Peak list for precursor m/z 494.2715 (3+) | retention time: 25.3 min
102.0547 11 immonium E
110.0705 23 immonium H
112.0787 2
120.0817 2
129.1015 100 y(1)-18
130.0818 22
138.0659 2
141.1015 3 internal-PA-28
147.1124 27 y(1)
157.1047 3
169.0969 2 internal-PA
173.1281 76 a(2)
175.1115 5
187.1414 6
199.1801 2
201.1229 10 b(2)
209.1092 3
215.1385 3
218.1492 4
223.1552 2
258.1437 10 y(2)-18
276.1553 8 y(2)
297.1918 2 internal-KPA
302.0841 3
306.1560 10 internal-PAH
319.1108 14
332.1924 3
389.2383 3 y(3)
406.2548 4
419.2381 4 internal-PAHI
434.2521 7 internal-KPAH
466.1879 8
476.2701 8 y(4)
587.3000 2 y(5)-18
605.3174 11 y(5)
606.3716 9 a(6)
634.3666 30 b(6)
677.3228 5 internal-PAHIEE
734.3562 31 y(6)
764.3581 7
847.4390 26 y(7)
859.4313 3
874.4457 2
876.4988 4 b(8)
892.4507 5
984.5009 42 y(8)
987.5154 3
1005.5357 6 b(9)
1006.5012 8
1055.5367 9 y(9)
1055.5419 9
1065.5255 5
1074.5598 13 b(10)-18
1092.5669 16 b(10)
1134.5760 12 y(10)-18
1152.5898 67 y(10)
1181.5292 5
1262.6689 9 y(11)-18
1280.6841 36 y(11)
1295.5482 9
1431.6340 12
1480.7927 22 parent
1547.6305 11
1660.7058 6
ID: SLKPAHIEESLEK
Probability: 0.99
Modifications: none
Formula: C65H109N17O22
Monoisotopic mass: 1479.7933 Da
Share of listed intensity explained: 79%
Bond coverage: 11 of 12
Measured neutral mass: 1479.793 Da
Order taken from the database: S1-L2

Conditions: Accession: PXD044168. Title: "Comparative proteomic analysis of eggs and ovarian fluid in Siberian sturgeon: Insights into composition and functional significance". The biological material was derived from Acipenser baerii. Proteins were cut into peptides with trypsin. The mass spectrometer used for acquisition was Orbitrap Exploris 480.